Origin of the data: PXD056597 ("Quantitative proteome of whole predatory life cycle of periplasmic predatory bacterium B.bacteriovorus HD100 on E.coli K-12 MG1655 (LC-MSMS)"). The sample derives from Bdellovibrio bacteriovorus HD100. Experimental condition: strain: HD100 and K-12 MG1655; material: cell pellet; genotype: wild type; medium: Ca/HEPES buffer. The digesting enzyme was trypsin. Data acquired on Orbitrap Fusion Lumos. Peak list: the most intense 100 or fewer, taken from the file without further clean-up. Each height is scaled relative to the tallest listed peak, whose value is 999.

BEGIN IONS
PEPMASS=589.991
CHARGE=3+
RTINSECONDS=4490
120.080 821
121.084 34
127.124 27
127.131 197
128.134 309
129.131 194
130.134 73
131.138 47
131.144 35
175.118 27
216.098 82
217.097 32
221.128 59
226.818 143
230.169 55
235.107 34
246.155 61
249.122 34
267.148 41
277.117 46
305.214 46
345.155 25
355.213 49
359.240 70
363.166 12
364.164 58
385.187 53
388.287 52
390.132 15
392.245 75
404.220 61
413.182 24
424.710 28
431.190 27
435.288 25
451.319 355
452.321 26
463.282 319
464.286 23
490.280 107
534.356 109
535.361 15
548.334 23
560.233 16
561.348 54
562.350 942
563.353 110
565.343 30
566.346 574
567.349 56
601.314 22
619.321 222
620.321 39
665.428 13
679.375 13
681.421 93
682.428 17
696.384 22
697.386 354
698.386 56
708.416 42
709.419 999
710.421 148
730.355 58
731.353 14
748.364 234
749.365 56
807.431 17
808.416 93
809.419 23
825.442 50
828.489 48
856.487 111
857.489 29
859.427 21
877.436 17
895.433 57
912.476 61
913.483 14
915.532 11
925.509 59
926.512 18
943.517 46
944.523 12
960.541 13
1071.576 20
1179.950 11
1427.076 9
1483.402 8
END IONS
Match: (+304.21)-SAVFFSQMDK(+304.21) (prob. 0.99)
Monoisotopic mass: 1766.9522 Da | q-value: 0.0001 | Precursor neutral mass: 1766.951 Da
Peak assignments: 120.080 = immonium F; 121.084 = immonium F 13C; 127.124 = reporter; 127.131 = reporter; 128.134 = reporter; 129.131 = reporter; 130.134 = reporter; 131.138 = reporter; 131.144 = reporter; 216.098 = internal SQ; 217.097 = internal FS-H2O; 235.107 = internal FS; 305.214 = tag ion; 345.155 = internal FSQ-H2O; 363.166 = internal FSQ; 392.245 = b1+; 404.220 = y4-H2O++; 435.288 = a2+; 451.319 = y1+; 452.321 = y1+ 13C; 463.282 = b2+; 464.286 = b2+ 13C; 534.356 = a3+; 535.361 = a3+ 13C; 548.334 = y2-H2O+; 562.350 = b3+; 563.353 = b3+ 13C; 566.346 = y2+; 567.349 = y2+ 13C; 679.375 = y3-H2O+; 681.421 = a4+; 682.428 = a4+ 13C; 697.386 = y3+; 698.386 = y3+ 13C; 709.419 = b4+; 710.421 = b4+ 13C; 807.431 = y4-H2O+; 808.416 = y4-NH3+; 809.419 = y4-NH3+ 13C; 825.442 = y4+; 828.489 = a5+; 856.487 = b5+; 857.489 = b5+ 13C; 912.476 = y5+; 913.483 = y5+ 13C; 925.509 = b6-H2O+; 926.512 = b6-H2O+ 13C; 943.517 = b6+; 944.523 = b6+ 13C; 1071.576 = b7+